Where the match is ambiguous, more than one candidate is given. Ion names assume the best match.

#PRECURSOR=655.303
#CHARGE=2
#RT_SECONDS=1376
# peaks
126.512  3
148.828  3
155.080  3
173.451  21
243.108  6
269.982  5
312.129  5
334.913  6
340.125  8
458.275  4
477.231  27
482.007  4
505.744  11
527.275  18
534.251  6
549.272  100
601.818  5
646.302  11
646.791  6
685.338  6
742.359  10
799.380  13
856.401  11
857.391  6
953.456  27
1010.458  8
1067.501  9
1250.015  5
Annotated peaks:
ion	m/z
y8	685.338
y9	742.359
y10	799.380
y11	856.401
y12	953.456
y12++	477.231
y13++	505.744
y14	1067.501
y14++	534.251
b3	243.108
b5-NH3	340.125
precursor-H2O++	646.302
precursor-NH3++	646.791
Plausible peptides: {"GGQGGPGGGGGQGGGPR": "probable"}
PTMs: none
Chemical formula: C50H80N22O20
Protein: Efflux RND transporter periplasmic adaptor subunit (ABID13_001201, A0A3E2VG86)
Residues: 574-590
Residues whose order the peaks leave open: G1-Q3, G10-R17

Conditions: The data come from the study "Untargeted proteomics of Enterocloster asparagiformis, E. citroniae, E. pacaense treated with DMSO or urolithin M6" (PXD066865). Sample details: material: cell lysate; treatment: vehicle (DMSO); time: 4 h. Digestion was done with trypsin. Source instrument: Orbitrap Fusion.